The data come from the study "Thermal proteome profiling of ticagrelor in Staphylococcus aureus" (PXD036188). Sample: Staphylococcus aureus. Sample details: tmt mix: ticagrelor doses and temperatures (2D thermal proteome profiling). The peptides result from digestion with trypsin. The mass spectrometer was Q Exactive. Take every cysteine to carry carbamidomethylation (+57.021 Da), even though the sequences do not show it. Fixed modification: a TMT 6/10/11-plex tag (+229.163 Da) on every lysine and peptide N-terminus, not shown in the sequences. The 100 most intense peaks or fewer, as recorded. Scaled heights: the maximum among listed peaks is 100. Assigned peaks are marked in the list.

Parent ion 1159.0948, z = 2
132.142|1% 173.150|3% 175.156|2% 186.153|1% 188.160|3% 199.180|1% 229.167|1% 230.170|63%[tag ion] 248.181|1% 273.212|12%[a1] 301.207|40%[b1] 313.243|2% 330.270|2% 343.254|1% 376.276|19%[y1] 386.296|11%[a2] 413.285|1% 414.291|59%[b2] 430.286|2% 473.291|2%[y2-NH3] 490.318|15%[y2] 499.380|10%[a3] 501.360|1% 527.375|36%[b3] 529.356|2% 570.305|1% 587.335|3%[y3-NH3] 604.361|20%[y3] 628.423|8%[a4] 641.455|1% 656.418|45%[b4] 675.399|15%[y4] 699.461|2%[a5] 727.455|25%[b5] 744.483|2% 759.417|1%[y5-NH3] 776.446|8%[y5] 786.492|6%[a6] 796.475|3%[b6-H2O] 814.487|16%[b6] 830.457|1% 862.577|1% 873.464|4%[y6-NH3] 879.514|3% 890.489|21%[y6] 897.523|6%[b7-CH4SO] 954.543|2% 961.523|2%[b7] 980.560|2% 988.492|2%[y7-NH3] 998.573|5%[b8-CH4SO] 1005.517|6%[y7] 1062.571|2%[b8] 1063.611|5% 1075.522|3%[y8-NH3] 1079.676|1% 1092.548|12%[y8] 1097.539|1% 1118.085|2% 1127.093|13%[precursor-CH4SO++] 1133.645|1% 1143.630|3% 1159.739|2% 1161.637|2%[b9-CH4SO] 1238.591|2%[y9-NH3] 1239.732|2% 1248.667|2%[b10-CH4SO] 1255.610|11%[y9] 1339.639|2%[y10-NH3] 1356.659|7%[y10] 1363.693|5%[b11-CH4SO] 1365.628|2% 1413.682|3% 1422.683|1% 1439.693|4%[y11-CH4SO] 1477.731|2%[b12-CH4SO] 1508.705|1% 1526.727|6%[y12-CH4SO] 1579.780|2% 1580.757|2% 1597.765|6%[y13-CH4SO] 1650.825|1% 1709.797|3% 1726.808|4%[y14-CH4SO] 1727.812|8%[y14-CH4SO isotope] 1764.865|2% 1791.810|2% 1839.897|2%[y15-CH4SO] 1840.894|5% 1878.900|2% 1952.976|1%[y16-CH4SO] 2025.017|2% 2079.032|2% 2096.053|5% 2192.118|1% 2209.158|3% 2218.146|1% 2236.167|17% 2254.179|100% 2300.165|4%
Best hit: ALIEASM[Oxidation]TYSDNTANNK (high)
PTMs: oxidation on M7; Chemical formula: C92[13C]8H163N23[15N]2O35S; Precursor error: +3.3 ppm; Explained intensity: 72%; Backbone bonds with an ion: 16 of 16; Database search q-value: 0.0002; Residues whose order the peaks leave open: none